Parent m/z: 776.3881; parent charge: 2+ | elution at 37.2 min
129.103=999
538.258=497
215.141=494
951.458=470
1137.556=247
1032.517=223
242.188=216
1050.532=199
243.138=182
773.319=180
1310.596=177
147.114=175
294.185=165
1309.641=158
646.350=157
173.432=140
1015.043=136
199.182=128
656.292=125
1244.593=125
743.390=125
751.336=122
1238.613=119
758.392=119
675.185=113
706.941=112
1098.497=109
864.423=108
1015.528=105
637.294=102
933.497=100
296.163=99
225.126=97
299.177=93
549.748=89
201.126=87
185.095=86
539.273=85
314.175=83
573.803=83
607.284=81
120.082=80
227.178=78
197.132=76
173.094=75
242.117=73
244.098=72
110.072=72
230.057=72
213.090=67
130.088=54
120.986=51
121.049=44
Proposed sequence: EIATSVSLNETEMK
ID confidence: firm, 99%
Calculated monoisotopic mass: 1550.7498 Da; Cleavages seen: 9 of 13; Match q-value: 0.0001; Measured neutral mass: 1550.762 Da; Residues the ladder does not order: E1-I2, E10-M13
Explained peaks:
- 147.114: y1
- 637.294: y5
- 751.336: y6
- 864.423: y7
- 951.458: y8
- 1050.532: y9
- 1137.556: y10
- 1238.613: y11
- 1309.641: y12
- 243.138: b2
- 314.175: b3
- 129.103: y1-H2O
- 130.088: y1-NH3
- 1032.517: y9-H2O
- 225.126: b2-H2O
- 296.163: b3-H2O
- 215.141: a2

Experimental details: Proteolysis was carried out with trypsin. Note that the data were acquired on Orbitrap Fusion with HCD fragmentation.